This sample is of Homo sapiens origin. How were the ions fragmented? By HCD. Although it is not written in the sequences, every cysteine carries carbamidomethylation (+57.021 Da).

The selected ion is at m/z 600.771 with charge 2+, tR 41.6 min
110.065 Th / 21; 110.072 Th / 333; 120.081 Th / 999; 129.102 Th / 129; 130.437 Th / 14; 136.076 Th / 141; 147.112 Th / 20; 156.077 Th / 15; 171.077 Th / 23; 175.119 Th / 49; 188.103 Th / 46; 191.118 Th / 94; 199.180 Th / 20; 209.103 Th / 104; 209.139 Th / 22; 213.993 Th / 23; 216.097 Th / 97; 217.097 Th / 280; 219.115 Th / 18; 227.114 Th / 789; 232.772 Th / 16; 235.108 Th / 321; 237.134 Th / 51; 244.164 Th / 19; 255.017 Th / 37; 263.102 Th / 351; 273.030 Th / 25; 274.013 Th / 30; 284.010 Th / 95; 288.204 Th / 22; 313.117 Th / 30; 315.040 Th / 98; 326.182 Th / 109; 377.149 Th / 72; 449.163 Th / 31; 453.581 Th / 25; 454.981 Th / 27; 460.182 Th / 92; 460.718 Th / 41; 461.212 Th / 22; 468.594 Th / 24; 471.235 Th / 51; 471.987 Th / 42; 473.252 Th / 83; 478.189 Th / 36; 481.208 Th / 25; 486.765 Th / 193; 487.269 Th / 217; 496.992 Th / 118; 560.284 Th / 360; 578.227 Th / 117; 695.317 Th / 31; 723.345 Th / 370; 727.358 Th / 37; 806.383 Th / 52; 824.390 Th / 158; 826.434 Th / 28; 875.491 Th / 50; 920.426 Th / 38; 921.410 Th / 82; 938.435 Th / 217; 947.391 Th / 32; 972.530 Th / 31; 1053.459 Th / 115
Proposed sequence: FDNTYSFVHA - 0.99
Modified residues: none
Formula: C56H73N13O17
Theoretical neutral mass: 1199.5247 Da
Bonds covered: 8 of 9
Protein match: SEC14-like protein 3 (SEC14L3, Q9UDX4)
Neutral mass: 1199.527 Da
Stretches of unproven order: H9-A10
Marked peaks: 110.072 imm(H), 120.081 imm(F), 136.076 imm(Y), 188.103 int. NT-CO, 209.103 y2-H2O+, 209.139 int. VH-CO, 216.097 int. NT, 227.114 y2+, 235.108 a2+, 237.134 int. VH, 263.102 b2+, 326.182 y3+, 377.149 b3+, 460.182 b4-H2O+, 460.718 y8-H2O++, 461.212 y8-NH3++, 471.235 int. SFVH, 473.252 y4+, 478.189 b4+, 560.284 y5+, 723.345 y6+, 806.383 y7-H2O+, 824.390 y7+, 920.426 y8-H2O+, 921.410 y8-NH3+, 938.435 y8+, 1053.459 y9+